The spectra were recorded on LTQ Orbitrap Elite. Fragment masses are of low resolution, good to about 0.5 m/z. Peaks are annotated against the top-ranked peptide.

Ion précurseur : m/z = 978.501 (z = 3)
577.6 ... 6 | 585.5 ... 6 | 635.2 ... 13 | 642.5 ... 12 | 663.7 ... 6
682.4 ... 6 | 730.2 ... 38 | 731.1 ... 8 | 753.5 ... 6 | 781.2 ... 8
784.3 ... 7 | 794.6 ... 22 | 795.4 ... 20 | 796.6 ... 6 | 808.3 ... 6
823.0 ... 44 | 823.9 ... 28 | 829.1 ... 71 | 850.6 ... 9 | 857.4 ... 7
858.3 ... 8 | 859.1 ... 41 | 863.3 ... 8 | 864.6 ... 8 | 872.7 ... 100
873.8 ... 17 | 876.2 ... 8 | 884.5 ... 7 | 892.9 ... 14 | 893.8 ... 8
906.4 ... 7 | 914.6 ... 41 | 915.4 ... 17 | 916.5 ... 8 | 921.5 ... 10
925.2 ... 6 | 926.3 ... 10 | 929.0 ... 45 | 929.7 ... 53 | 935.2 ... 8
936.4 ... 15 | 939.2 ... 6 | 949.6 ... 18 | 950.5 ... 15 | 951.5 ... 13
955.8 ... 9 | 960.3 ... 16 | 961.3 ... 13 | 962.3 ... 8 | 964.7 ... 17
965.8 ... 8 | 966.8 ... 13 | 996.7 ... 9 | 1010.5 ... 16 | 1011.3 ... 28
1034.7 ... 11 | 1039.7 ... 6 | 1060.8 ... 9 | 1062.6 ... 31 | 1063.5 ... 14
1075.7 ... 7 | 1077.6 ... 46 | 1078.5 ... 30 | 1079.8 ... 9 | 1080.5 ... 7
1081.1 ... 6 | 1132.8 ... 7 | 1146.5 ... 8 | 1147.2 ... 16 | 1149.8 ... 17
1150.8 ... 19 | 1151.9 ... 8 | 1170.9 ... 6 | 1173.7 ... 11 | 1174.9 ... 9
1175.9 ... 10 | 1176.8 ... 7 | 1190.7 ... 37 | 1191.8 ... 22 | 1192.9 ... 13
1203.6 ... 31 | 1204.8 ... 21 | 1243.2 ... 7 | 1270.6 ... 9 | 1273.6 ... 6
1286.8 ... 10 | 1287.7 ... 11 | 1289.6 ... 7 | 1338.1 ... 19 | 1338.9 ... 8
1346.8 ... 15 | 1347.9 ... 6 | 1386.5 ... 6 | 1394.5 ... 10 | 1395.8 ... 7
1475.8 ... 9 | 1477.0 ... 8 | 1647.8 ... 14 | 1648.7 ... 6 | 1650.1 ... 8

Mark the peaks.
585.5 → y5
642.5 → y6
730.2 → b13²⁺
794.6 → b14²⁺
823.0 → b15²⁺
857.4 → y8
872.7 → b16²⁺
892.9 → y17²⁺
914.6 → y9
915.4 → y9 isotope
929.0 → b17²⁺
936.4 → y18²⁺
949.6 → b8
1010.5 → b18²⁺
1062.6 → b9
1063.5 → b9 isotope
1077.6 → y10
1078.5 → y10 isotope
1149.8 → b10
1190.7 → y11
1191.8 → y11 isotope
1286.8 → b11
1287.7 → b11 isotope
1289.6 → y12
1346.8 → y13
1347.9 → y13 isotope
1394.5 → b26²⁺
1475.8 → y14
1647.8 → y16
1648.7 → y16 isotope

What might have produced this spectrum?
#1 RSSFVC(+57.02)VILSHGDEGVIYGTNGPVELK [99%]

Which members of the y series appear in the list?
y5, y6, y8, y9, y10, y11, y12, y13, y14, y16, y17 and y18.

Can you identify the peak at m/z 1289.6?
At m/z 1289.6 the ion is y12, which denotes the last 12 residues (VIYGTNGPVELK), charge 1+.

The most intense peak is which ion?
m/z 872.7 is assigned as b16²⁺, that is, the first 16 residues (RSSFVCVILSHGDEGV), charge 2+.